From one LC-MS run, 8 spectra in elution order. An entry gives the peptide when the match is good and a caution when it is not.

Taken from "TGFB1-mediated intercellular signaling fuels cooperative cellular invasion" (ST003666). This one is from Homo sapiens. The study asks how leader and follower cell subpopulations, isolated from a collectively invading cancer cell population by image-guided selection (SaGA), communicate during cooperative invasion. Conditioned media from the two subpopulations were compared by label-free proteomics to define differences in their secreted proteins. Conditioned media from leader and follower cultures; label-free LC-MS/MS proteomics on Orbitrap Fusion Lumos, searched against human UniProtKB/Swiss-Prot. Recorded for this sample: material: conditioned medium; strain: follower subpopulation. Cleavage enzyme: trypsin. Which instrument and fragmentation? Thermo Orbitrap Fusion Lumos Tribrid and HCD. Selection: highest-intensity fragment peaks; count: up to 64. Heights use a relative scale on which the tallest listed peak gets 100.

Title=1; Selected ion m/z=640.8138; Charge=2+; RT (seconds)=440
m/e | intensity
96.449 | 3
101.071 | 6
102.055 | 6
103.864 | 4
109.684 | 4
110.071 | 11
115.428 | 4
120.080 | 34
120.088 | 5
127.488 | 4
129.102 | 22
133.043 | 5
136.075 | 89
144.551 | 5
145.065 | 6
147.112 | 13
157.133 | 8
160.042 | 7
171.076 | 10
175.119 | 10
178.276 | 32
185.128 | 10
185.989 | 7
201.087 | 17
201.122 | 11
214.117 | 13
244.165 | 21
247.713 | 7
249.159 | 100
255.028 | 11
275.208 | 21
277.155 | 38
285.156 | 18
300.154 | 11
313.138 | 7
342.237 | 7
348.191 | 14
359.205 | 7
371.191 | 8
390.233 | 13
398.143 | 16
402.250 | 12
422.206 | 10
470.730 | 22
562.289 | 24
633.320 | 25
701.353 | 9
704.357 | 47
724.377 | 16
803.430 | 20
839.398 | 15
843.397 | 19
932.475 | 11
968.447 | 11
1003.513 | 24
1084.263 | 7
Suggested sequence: LAGAEDGGPGPSPR (highly likely)
Backbone bonds with an ion: 6 of 13; Neutral mass: 1279.613 Da; Cleavage: one end was not made by the enzyme; Stretches of unproven order: L1-A2, G3-A4, G7-P11, S12-P13
Assigned peaks: 175.119 -> y1 +R | 359.205 -> y3 +SP | 724.377 -> y8 | 839.398 -> y9 +D | 968.447 -> y10 +E | 185.128 -> b2 +LA | 157.133 -> a2 | 102.055 -> Imm-E

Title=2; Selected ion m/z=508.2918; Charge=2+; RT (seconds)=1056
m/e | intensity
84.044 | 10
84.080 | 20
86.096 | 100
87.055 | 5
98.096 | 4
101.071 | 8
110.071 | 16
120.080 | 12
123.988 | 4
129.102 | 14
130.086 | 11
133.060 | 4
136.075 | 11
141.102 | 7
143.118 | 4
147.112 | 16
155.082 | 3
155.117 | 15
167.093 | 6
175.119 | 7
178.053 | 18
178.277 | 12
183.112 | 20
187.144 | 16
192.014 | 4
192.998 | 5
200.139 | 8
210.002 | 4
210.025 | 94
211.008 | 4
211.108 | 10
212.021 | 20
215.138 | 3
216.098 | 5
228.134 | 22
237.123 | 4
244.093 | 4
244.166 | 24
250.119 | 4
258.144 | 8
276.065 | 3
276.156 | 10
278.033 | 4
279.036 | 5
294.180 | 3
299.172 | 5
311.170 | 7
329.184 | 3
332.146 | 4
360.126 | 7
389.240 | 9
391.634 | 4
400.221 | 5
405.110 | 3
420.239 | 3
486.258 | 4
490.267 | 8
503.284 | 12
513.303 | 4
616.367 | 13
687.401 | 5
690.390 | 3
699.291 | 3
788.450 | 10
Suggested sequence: LNTALNLEK (almost certain)
Backbone bonds with an ion: 7 of 8; Neutral mass: 1014.569 Da; Cleavage: one end was not made by the enzyme; Stretches of unproven order: L1-N2
Assigned peaks: 147.112 -> y1 +K | 276.156 -> y2 +E | 389.240 -> y3 +L | 503.284 -> y4 +N | 616.367 -> y5 +L | 687.401 -> y6 +A | 788.450 -> y7 +T | 228.134 -> b2 +LN | 329.184 -> b3 +T | 400.221 -> b4 +A | 513.303 -> b5 +L | 129.102 -> y1-H2O | 130.086 -> y1-NH3 | 258.144 -> y2-H2O | 486.258 -> y4-NH3 | 211.108 -> b2-NH3 | 311.170 -> b3-H2O | 200.139 -> a2 | 299.172 -> internal ALN | 84.044 -> Imm-E-H2O | 84.080 -> Imm-K-NH3 | 86.096 -> Imm-L/I | 87.055 -> Imm-N

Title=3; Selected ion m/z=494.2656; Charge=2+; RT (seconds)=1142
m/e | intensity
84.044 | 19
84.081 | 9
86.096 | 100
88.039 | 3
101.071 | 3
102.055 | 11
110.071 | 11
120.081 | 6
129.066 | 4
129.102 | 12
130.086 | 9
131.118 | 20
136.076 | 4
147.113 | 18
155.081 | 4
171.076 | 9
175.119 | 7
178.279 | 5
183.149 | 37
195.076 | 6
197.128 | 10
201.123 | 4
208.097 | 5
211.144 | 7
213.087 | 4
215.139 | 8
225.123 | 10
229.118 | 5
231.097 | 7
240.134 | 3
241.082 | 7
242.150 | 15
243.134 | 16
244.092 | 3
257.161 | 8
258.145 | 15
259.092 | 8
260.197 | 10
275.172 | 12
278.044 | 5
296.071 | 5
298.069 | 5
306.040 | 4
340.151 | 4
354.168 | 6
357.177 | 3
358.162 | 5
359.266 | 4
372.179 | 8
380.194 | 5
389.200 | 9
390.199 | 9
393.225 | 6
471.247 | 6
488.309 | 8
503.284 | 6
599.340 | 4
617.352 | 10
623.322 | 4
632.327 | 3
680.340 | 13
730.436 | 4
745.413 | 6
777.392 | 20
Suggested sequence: PLPGTEAFR (more likely than not)
Neutral mass: 986.517 Da
Assigned peaks: 175.119 -> y1 +R | 393.225 -> y3 +AF | 623.322 -> y5 +TE | 680.340 -> y6 +G | 777.392 -> y7 +P | 389.200 -> y7(2+) | 211.144 -> b2 +PL | 380.194 -> y7-H2O(2+) | 183.149 -> a2 | 84.044 -> Imm-E-H2O | 86.096 -> Imm-L/I | 102.055 -> Imm-E | 120.081 -> Imm-F

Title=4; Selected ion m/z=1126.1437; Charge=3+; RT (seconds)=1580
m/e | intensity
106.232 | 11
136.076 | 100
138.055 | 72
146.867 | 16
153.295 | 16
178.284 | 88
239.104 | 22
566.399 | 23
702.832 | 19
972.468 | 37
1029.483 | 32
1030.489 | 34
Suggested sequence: RFPSGNQGGAGPSQGSGGGTGGSVYTEDNDDDLYG (about even)
Neutral mass: 3375.409 Da
Assigned peaks: 239.104 -> y2 +YG | 972.468 -> b10 | 1029.483 -> b11 +G | 136.076 -> Imm-Y | 1030.489 -> b11+i

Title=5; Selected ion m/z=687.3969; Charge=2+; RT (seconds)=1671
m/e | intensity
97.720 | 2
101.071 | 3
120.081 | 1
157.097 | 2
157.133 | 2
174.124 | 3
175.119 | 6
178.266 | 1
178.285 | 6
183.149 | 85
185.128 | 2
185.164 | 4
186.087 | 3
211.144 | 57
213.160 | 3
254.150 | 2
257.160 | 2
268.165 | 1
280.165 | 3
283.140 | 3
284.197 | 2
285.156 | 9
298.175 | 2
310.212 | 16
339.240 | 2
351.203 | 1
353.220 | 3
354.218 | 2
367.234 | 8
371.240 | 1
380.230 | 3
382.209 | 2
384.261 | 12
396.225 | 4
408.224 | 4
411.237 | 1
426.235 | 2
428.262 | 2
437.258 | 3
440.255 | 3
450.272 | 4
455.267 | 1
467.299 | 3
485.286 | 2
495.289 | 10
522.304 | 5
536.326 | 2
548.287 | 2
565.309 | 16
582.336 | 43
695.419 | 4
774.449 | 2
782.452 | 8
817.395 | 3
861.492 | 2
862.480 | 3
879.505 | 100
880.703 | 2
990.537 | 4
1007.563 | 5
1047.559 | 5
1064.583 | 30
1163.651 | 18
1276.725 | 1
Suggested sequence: PIVGQPSIPGGPVR (almost certain)
Backbone bonds with an ion: 11 of 13; Neutral mass: 1372.779 Da; Cleavage: one end was not made by the enzyme; Stretches of unproven order: P1-I2, P12-V13
Assigned peaks: 175.119 -> y1 +R | 371.240 -> y3 +PV | 428.262 -> y4 +G | 485.286 -> y5 +G | 582.336 -> y6 +P | 695.419 -> y7 +I | 782.452 -> y8 +S | 879.505 -> y9 +P | 440.255 -> y9(2+) | 1007.563 -> y10 +Q | 1064.583 -> y11 +G | 1163.651 -> y12 +V | 211.144 -> b2 +PI | 310.212 -> b3 +V | 367.234 -> b4 +G | 495.289 -> b5 +Q | 257.160 -> y2-NH3 | 354.218 -> y3-NH3 | 411.237 -> y4-NH3 | 565.309 -> y6-NH3 | 861.492 -> y9-H2O | 862.480 -> y9-NH3 | 990.537 -> y10-NH3 | 1047.559 -> y11-NH3 | 774.449 -> b8-H2O | 183.149 -> a2 | 339.240 -> a4 | 467.299 -> a5 | 157.097 -> internal VG | 185.164 -> internal IV-CO | 186.087 -> internal GQ | 213.160 -> internal IV | 254.150 -> internal GPV | 268.165 -> internal IPG | 280.165 -> internal PSI-H2O | 283.140 -> internal GQP | 285.156 -> internal VGQ | 298.175 -> internal PSI | 382.209 -> internal VGQP | 408.224 -> internal PGGPV | 426.235 -> internal QPSI | 101.071 -> Imm-Q

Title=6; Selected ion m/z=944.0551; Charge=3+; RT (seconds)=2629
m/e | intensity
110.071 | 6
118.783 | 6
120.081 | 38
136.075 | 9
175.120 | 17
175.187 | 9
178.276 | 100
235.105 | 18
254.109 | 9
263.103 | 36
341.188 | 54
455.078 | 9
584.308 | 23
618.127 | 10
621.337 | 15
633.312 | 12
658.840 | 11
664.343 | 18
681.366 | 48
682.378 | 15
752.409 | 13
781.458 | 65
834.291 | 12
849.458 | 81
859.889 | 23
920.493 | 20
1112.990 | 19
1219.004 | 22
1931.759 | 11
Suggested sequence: FDMPDFEDDGGPYGESEAPAPPGPGTR + a sodium ion in place of a proton (+21.982 Da) (site open) (about even)
Neutral mass: 2829.143 Da
Assigned peaks: 175.120 -> y1 +R | 584.308 -> y6 | 681.366 -> y7 +P | 341.188 -> y7(2+) | 752.409 -> y8 +A | 849.458 -> y9 +P | 920.493 -> y10 +A | 859.889 -> y18(2+) | 1112.990 -> y22(2+) | 1219.004 -> y24(2+) +PD | 263.103 -> b2 +FD | 664.343 -> y7-NH3 | 235.105 -> a2 | 120.081 -> Imm-F | 136.075 -> Imm-Y

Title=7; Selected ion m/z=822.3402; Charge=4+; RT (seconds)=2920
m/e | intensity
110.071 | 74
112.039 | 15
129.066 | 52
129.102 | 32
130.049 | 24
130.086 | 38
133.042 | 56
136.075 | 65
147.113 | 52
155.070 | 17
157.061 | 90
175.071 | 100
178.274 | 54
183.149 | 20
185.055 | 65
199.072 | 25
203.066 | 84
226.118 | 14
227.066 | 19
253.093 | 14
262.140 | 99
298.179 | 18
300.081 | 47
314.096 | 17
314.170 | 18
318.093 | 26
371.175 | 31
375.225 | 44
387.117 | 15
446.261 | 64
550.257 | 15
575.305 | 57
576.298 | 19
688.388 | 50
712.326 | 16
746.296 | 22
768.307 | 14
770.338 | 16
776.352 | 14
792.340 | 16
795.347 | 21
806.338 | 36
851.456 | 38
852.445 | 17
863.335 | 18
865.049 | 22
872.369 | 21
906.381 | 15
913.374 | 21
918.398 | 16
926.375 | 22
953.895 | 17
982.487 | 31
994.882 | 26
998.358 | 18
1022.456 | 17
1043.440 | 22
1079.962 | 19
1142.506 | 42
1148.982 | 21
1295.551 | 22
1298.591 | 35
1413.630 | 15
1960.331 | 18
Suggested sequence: N[Deamidated]SDSEC[Carbamidomethyl]PLSHDGYC[Carbamidomethyl]LHDGVC[Carbamidomethyl]MYIEALDK (almost certain)
Backbone bonds with an ion: 17 of 27; Neutral mass: 3285.332 Da; Stretches of unproven order: N1-S2, S4-E5, P7-H10, G12-H16, G18-V19
Assigned peaks: 147.113 -> y1 +K | 262.140 -> y2 +D | 375.225 -> y3 +L | 446.261 -> y4 +A | 575.305 -> y5 +E | 688.388 -> y6 +I | 851.456 -> y7 +Y | 982.487 -> y8 +M | 1142.506 -> y9 +C[Carbamidomethyl] | 1298.591 -> y11 +GV | 1413.630 -> y12 +D | 1022.456 -> y17(2+) | 1079.962 -> y18(2+) +D | 865.049 -> y22(3+) | 918.398 -> y23(3+) +C[Carbamidomethyl] | 203.066 -> b2 +N[Deamidated]S | 318.093 -> b3 +D | 994.882 -> b17(2+) | 129.102 -> y1-H2O | 130.086 -> y1-NH3 | 185.055 -> b2-H2O | 300.081 -> b3-H2O | 387.117 -> b4-H2O | 175.071 -> a2 | 253.093 -> internal HD | 314.170 -> internal IEA | 371.175 -> internal C[Carbamidomethyl]PL | 110.071 -> Imm-H | 133.042 -> Imm-C(cam) | 136.075 -> Imm-Y

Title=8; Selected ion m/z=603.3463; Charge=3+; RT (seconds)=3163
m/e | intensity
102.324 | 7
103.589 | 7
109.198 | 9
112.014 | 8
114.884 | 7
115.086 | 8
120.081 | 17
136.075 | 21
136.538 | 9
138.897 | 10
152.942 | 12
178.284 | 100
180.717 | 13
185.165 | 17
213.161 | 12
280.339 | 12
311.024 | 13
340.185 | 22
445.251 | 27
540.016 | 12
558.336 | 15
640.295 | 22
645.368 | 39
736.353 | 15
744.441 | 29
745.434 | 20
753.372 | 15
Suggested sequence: IVPLENGEIVVSLVNGR (highly likely)
Backbone bonds with an ion: 5 of 16; Neutral mass: 1807.017 Da; Stretches of unproven order: I1-V2, P3-V10, V14-R17
Assigned peaks: 445.251 -> y4 | 558.336 -> y5 +L | 645.368 -> y6 +S | 744.441 -> y7 +V | 213.161 -> b2 +IV | 185.165 -> a2 | 340.185 -> internal PLE | 640.295 -> internal PLENGE